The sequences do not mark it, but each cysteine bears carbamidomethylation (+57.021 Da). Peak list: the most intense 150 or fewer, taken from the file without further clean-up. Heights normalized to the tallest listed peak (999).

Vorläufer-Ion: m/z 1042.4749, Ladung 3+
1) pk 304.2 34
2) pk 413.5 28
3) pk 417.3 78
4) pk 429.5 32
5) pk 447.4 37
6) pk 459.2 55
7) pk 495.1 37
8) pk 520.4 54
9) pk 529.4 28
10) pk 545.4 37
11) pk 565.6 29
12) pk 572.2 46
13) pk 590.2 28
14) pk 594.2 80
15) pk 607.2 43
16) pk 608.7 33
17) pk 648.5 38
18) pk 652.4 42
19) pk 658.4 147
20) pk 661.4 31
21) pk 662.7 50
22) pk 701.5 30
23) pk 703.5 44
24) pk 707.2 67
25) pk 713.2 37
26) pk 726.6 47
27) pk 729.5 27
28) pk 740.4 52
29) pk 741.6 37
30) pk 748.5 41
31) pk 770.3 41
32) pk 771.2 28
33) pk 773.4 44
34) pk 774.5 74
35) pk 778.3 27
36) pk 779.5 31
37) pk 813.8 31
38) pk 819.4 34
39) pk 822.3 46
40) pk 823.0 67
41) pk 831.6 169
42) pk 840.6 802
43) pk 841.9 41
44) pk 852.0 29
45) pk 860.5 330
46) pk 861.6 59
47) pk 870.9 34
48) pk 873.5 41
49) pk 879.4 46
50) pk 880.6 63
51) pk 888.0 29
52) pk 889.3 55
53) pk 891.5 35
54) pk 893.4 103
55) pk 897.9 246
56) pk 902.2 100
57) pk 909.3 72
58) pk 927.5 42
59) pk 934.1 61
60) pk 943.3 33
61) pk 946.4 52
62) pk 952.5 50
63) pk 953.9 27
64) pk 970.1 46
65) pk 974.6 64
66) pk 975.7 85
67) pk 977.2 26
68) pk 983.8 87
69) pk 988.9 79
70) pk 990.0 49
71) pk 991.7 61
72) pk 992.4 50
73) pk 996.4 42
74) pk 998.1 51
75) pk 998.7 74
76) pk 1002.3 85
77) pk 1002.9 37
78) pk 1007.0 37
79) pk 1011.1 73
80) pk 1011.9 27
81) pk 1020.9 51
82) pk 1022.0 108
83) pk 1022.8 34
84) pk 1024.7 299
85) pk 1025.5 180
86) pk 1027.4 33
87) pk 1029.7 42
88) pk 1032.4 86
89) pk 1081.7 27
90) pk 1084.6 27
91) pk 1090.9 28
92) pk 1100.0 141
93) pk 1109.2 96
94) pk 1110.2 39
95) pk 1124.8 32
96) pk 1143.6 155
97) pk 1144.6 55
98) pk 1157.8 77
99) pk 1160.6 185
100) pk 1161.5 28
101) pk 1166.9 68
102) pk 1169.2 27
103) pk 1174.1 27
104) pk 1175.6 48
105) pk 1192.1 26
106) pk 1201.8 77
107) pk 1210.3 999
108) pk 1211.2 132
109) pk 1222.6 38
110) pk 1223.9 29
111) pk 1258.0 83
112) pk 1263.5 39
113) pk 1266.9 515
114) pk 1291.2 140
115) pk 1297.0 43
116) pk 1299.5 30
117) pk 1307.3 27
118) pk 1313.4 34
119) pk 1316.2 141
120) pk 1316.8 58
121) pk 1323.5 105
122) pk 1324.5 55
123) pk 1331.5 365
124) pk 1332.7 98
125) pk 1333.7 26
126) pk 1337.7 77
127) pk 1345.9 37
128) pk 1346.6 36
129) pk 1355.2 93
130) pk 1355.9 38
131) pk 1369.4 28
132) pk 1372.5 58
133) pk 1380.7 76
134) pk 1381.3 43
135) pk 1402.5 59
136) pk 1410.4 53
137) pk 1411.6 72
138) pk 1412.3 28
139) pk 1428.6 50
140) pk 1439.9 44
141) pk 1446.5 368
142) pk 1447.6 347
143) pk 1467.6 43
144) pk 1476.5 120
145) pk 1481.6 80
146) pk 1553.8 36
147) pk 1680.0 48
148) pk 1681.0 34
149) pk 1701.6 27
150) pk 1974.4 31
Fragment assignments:
304.2,y2
417.3,y3
495.1,b3
545.4,y4
594.2,b4
658.4,y5
707.2,b5
773.4,y6
831.6,y15-H2O++
840.6,y15++
860.5,y7
861.6,y7 isotope
897.9,y16++
902.2,b16++
909.3,b7
975.7,y8 or y18++
983.8,b17++
1032.4,y9
1100.0,y20-H2O++
1109.2,y20++
1143.6,y10-NH3
1144.6,y10-NH3 isotope
1160.6,y10
1161.5,y10 isotope
1210.3,y22++
1258.0,y23-NH3++ or y23-H2O++
1266.9,y23++
1291.2,b23++
1316.2,y24++
1323.5,y11
1324.5,y11 isotope
1331.5,b11
1332.7,b11 isotope
1355.2,b24++
1380.7,y25++
1446.5,b12
1447.6,b12 isotope
1476.5,b26++
1481.6,y13
1701.6,b15
Suggested sequence: FW[Dioxidation]EVISDEHGVDPTGTYQGDSDLQLER
Conf.: high
Modifications: dioxidation on W2
Error: +4.2 ppm
Bond coverage: 19 of 26
Taxon: Trypanosoma brucei
Observed mass: 3124.403 Da
Order not shown by the fragments: F1-W2, S6-D7, E8-V11, P13-T14, G19-D20

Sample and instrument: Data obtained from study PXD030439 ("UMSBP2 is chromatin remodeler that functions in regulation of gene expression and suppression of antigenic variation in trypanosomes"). The sample was prepared from Trypanosoma brucei. Recorded for this sample: material: cell lysate; treatment: affinity pull-down with TbUMSBP2 bait; extract: high-salt eluate, SDS-PAGE gel band, tryptic digest. The proteins were cleaved with trypsin. Mass spectrometer: LTQ Orbitrap. Fragmentation method: CID. Fragments were measured at unit resolution, so match them within 0.5 m/z.